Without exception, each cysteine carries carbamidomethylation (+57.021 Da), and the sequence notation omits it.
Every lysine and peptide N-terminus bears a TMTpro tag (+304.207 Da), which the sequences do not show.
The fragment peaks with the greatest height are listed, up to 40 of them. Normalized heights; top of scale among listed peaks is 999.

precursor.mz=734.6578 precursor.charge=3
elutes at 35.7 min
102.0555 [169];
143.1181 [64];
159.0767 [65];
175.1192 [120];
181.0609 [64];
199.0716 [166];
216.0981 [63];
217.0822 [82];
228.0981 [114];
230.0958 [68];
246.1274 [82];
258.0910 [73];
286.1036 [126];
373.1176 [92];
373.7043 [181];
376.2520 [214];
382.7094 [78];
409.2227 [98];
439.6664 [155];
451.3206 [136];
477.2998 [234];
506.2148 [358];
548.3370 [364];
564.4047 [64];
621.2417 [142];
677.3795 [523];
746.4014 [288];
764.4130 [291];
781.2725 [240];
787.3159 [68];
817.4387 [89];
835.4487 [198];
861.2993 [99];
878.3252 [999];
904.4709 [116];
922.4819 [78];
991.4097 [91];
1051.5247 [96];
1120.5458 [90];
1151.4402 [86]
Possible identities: {"ATAESASECLPCDCNGR": 0.99}
Chemical formula: C79[13C]7H141N25[15N]2O34S3
Monoisotopic mass: 2200.9472 Da
Explained intensity: 82%
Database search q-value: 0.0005
Taxon: Homo sapiens
Neutral mass: 2200.952 Da
Stretches of unproven order: C14-G16
Fragment assignments:
mz,ion
102.0555,imm E
159.0767,internal SA
175.1192,y1
199.0716,internal ES-H2O
217.0822,internal ES
230.0958,internal PC-CO
258.0910,internal PC
373.1176,internal PCD
376.2520,b1
439.6664,y7 2+
477.2998,b2
506.2148,y4
548.3370,b3
621.2417,y5
677.3795,b4
746.4014,b5-H2O
764.4130,b5
781.2725,y6
817.4387,b6-H2O
835.4487,b6
861.2993,y7-NH3
878.3252,y7
904.4709,b7-H2O
922.4819,b7
991.4097,y8
1051.5247,b8
1151.4402,y9

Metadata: Sample organism: Homo sapiens. Sample details: strain: HEK293; material: cells; fraction: 18. enzyme=trypsin. The spectra come from Q Exactive, and fragmentation was by HCD.